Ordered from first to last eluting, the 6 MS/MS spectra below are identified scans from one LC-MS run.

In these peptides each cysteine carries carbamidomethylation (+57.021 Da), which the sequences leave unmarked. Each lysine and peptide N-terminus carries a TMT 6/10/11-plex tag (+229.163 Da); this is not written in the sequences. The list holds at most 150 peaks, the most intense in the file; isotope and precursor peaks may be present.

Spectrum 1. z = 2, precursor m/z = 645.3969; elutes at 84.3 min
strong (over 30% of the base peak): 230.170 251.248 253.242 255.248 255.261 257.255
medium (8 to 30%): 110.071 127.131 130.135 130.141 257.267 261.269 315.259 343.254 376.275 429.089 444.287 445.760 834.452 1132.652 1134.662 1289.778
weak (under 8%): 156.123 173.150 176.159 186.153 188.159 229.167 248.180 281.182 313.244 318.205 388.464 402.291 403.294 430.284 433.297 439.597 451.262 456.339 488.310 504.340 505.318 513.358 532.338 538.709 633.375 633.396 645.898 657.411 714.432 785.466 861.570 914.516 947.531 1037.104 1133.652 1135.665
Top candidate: LLGGSGAEK 0.90
Chemical formula: C51[13C]8H102N12[15N]2O17; Error: +2.8 ppm; Neutral mass: 1288.779 Da
Assignments: 127.131: reporter ion | 130.135: reporter ion | 130.141: reporter ion | 230.170: intact tag | 315.259: a1 | 343.254: b1 | 376.275: y1 | 456.339: b2 | 505.318: y2 | 513.358: b3 | 633.375: y4 | 657.411: b5 | 714.432: b6 | 785.466: b7 | 834.452: y7 | 914.516: b8 | 947.531: y8 | 1289.778: precursor

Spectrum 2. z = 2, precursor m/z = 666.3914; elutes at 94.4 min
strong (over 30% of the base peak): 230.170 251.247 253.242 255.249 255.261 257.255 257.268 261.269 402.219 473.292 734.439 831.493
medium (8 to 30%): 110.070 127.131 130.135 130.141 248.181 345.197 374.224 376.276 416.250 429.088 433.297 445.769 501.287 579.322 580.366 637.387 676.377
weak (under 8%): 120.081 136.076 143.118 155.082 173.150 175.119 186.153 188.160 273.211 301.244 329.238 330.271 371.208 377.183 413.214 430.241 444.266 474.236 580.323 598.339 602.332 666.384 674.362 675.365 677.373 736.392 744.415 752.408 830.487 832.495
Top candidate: DGVPPGFGK 0.99
Chemical formula: C56[13C]8H100N12[15N]2O16; Error: +2.4 ppm; Neutral mass: 1330.768 Da
Assignments: 120.081: immonium F | 127.131: reporter ion | 130.135: reporter ion | 130.141: reporter ion | 230.170: intact tag | 345.197: b1 | 374.224: a2 | 376.276: y1 | 402.219: b2 | 416.250: y6++ | 433.297: y2 | 473.292: a3 | 501.287: b3 | 580.366: y3 | 598.339: b4 | 637.387: y4 | 734.439: y5 | 752.408: b6 | 831.493: y6 | 832.495: y6 isotope

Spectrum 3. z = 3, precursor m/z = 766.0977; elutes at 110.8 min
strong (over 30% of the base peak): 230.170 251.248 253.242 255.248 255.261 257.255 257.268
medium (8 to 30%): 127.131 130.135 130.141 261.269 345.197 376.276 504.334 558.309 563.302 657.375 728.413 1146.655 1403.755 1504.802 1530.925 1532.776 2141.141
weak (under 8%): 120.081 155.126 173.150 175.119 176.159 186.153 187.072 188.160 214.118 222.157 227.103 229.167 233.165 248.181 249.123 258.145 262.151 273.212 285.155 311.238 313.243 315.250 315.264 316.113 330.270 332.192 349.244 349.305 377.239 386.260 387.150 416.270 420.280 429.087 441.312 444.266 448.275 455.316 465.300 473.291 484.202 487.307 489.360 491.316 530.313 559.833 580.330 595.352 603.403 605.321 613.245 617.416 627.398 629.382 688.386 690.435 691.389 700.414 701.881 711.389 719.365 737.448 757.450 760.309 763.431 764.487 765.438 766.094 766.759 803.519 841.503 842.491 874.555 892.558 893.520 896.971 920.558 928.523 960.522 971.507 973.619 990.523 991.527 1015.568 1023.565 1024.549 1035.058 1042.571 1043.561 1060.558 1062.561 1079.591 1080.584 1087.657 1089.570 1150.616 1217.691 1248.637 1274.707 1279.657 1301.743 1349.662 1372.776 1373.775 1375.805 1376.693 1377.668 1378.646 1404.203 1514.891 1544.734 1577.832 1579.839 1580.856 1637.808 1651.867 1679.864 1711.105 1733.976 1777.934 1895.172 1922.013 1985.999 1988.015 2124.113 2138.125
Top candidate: FADKPEAGEEFIQK 0.99
Chemical formula: C97[13C]12H169N20[15N]3O30; Error: -0.3 ppm; Neutral mass: 2295.271 Da
Assignments: 120.081: immonium F | 127.131: reporter ion | 130.135: reporter ion | 130.141: reporter ion | 230.170: intact tag | 349.244: a1 | 376.276: y1 | 377.239: b1 | 420.280: a2 | 448.275: b2 | 487.307: y2-NH3 | 504.334: y2 | 563.302: b3 | 617.416: y3 | 764.487: y4 | 766.094: precursor+++ | 892.558: a4 | 893.520: y5 | 896.971: b12++ | 920.558: b4 | 960.522: y13++ | 1062.561: y7-NH3 | 1079.591: y7 | 1146.655: b6 | 1150.616: y8 | 1217.691: b7 | 1274.707: b8 | 1279.657: y9 | 1403.755: b9 | 1651.867: a11 | 1679.864: b11 | 1733.976: y11
Another precursor seems to contribute: DVNVAISNIK [z=2] - 444.266: b2 | 489.360: y2 | 558.309: b3 | 603.403: y3 | 657.375: b4 | 690.435: y4 | 728.413: b5 | 803.519: y5 | 874.555: y6 | 928.523: b7 | 973.619: y7 | 1042.571: b8

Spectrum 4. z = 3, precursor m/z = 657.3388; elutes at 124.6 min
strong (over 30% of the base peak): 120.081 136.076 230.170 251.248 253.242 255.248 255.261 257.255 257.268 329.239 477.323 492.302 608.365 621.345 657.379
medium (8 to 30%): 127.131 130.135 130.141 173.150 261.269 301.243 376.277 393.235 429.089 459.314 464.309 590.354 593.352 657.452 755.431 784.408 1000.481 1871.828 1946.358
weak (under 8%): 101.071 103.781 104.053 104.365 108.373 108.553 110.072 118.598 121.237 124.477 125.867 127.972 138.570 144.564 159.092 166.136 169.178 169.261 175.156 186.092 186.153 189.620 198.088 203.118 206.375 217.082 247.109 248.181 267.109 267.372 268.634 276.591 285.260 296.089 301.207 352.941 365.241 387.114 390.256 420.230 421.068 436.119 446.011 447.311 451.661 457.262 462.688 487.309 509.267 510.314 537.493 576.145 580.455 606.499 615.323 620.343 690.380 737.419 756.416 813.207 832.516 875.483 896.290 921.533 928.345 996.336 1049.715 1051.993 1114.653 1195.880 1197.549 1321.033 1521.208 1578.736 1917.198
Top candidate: YVEYTDNTFMTK 0.99
Chemical formula: C84[13C]8H138N16[15N]2O27S; Error: +1.9 ppm; Neutral mass: 1968.995 Da
Assignments: 104.053: immonium M | 120.081: immonium F | 127.131: reporter ion | 130.135: reporter ion | 130.141: reporter ion | 136.076: immonium Y | 230.170: intact tag | 365.241: a1 | 376.277: y1 | 393.235: b1 | 420.230: y5-NH3++ | 459.314: y2-H2O | 464.309: a2 | 477.323: y2 | 492.302: b2 | 590.354: y3-H2O | 593.352: a3 | 608.365: y3 | 621.345: b3 | 737.419: y4-H2O | 755.431: y4 | 756.416: a4 | 784.408: b4 | 1000.481: b6

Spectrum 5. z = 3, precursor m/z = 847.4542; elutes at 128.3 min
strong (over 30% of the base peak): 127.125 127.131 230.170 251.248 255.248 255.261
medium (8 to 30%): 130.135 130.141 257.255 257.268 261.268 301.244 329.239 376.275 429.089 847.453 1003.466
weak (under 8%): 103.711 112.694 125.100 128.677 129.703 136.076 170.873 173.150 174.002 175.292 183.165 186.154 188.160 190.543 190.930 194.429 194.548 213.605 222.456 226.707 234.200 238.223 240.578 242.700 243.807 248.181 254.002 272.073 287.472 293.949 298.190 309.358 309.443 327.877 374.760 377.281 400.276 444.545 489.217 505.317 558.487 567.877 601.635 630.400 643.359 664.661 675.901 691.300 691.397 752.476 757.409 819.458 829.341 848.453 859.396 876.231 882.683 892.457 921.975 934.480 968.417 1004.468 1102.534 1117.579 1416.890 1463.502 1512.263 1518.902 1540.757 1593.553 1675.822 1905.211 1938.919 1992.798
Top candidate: VAQDNMDVFKDQWEK 0.90
Chemical formula: C105[13C]12H181N24[15N]3O33S; Error: +2.3 ppm; Neutral mass: 2539.341 Da
Assignments: 127.125: reporter ion | 127.131: reporter ion | 130.135: reporter ion | 130.141: reporter ion | 230.170: intact tag | 301.244: a1 | 329.239: b1 | 376.275: y1 | 377.281: y1 isotope | 400.276: b2 | 505.317: y2 | 643.359: b4 | 691.397: y3 | 757.409: b5 | 819.458: y4 | 847.453: precursor+++ | 934.480: y5 | 1003.466: b7 | 1004.468: b7 isotope | 1102.534: b8

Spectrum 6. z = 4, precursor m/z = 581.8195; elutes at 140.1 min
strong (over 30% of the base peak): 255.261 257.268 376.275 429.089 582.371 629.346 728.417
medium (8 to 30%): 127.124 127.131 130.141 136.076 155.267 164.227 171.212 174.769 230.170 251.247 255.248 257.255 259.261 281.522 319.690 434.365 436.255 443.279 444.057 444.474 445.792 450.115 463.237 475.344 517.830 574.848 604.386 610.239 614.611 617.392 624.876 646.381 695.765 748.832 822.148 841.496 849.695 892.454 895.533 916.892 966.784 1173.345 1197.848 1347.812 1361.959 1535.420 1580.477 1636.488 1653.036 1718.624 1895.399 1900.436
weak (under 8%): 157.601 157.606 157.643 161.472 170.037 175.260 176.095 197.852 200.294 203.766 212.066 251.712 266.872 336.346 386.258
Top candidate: AAAADVILSSNPSYMEVK 0.90
Chemical formula: C97[13C]8H172N22[15N]2O32S; Error: -0.4 ppm; Neutral mass: 2323.249 Da
Assignments: 127.124: reporter ion | 127.131: reporter ion | 130.141: reporter ion | 136.076: immonium Y | 230.170: intact tag | 376.275: y1 | 443.279: b3 | 475.344: y2 | 604.386: y3 | 629.346: b5 | 728.417: b6 | 841.496: b7

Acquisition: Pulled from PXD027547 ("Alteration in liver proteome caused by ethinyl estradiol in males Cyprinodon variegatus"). The sample is from Cyprinodon variegatus. Digestion enzyme: trypsin. The peptides were measured on LTQ Orbitrap Elite.